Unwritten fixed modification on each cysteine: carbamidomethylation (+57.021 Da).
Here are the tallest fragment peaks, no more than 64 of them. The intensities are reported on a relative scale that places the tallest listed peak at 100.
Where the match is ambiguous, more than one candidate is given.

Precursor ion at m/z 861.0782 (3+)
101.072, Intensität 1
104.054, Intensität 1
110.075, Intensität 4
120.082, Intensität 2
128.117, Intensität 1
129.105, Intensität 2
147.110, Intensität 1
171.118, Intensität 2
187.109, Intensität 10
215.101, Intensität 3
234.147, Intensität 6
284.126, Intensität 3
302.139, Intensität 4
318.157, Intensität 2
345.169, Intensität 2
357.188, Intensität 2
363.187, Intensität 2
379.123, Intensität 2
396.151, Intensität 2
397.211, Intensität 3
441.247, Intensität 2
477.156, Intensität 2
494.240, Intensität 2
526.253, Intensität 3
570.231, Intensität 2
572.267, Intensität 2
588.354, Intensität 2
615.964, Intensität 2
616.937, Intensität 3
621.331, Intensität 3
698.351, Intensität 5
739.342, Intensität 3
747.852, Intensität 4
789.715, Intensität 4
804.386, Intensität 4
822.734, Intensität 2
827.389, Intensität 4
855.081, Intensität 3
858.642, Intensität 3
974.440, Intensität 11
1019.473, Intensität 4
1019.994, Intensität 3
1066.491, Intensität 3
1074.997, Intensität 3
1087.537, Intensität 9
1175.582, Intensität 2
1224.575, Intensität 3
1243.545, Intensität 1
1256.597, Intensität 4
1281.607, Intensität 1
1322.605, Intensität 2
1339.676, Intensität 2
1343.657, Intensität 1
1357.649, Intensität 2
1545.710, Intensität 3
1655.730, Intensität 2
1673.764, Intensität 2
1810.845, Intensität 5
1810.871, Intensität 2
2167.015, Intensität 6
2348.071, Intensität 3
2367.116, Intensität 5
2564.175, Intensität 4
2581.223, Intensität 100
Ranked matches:
1. DVSIENLHQGYTHIFESTFESK - almost certain
Matched intensity: 75%
Bonds covered: 16 of 21
Precursor neutral mass: 2580.213 Da
Fragment annotation: 147.110: y1, 234.147: y2, 363.187: y3, 827.389: y7, 974.440: y8, 1087.537: y9, 1224.575: y10, 1545.710: y13, 1673.764: y14, 1810.845: y15, 1019.473: y17 2+, 2167.015: y18, 2367.116: y20, 789.715: y20 3+, 822.734: y21 3+, 215.101: b2, 302.139: b3, 1256.597: b11, 1357.649: b12, 747.852: b13 2+, 804.386: b14 2+, 2348.071: b20, 1074.997: y18-H2O 2+, 284.126: b3-H2O, 397.211: b4-H2O, 526.253: b5-H2O, 739.342: b13-NH3 2+, 187.109: a2, 855.081: p-H2O 3+, 2581.223: p, 120.082: F immonium

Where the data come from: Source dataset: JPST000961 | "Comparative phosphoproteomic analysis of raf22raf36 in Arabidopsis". Sample origin: Arabidopsis thaliana. Proteins were proteolysed with trypsin. The data come from TripleTOF 5600.